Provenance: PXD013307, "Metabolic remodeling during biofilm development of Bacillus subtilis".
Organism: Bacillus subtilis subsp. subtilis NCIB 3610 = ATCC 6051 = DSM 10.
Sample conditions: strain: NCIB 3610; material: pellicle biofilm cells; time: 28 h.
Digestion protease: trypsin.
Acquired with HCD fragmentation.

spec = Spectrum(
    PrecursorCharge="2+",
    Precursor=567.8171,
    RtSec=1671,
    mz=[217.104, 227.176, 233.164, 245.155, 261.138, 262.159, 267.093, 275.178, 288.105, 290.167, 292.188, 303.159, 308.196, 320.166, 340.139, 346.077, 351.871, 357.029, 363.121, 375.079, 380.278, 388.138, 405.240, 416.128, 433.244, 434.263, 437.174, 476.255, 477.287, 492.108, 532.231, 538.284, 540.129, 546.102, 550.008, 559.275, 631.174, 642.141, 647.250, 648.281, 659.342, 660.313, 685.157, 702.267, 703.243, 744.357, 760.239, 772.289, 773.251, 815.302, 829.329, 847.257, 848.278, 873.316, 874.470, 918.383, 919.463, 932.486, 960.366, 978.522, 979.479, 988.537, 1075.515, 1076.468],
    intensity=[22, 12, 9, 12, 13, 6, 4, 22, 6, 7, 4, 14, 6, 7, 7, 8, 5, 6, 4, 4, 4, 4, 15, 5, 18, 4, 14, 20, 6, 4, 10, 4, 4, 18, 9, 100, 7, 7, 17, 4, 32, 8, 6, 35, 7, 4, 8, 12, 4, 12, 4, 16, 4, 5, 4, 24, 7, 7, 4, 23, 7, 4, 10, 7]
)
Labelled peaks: parent-NH3++ = 559.28, b5 = 659.34, y8 = 978.52, b3 = 433.24, a3 = 405.24, y5++ = 303.16, b2 = 320.17, y2 = 262.16, a2 = 292.19
Possible sequences:
* RYIPELTSR: high
Monoisotopic mass: 1133.6193 Da
Precursor error: +0.3 ppm
Intensity explained: 31%
Bond coverage: 6 of 8
Protein's organism: Bacillus subtilis
Residues the ladder does not order: L6-T7, S8-R9